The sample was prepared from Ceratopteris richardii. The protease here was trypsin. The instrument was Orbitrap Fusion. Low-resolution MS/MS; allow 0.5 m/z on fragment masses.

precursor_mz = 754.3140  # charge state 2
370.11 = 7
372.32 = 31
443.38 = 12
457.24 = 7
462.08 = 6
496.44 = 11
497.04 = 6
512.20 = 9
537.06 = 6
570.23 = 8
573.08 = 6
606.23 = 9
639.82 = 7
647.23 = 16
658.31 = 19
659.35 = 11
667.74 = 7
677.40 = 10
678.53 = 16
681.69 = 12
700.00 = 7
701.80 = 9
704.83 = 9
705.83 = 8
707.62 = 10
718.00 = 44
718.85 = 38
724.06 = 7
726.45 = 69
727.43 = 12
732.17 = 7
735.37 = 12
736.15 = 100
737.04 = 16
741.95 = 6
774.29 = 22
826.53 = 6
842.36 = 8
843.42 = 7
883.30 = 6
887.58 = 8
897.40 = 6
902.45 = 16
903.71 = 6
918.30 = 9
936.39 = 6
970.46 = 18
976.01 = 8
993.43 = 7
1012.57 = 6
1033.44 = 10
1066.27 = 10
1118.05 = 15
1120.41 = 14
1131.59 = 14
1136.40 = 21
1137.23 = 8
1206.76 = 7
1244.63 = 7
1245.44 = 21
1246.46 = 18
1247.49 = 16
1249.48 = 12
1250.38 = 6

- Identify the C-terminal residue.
  That is lysine (K).

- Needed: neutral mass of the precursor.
  Computed: 1506.613 Da. Method: (m/z − 1.00728) × 2.

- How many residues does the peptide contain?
  13 amino acid residues.

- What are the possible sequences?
  EEESMQDSEAPQK (0.99)

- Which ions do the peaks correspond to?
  [(372.32, "y3"), (774.29, "y7"), (1136.40, "b10"), (902.45, "y8"), (1120.41, "y10"), (443.38, "y4"), (1249.48, "y11"), (1033.44, "y9"), (918.30, "b8-H2O"), (606.23, "b5"), (1137.23, "b10+i"), (370.11, "b3-H2O"), (457.24, "b4-H2O"), (1250.38, "y11+i"), (936.39, "b8")]

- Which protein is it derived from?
  Uncharacterized protein (KP509_20G024900, A0A8T2SHD4), residues 237 to 249.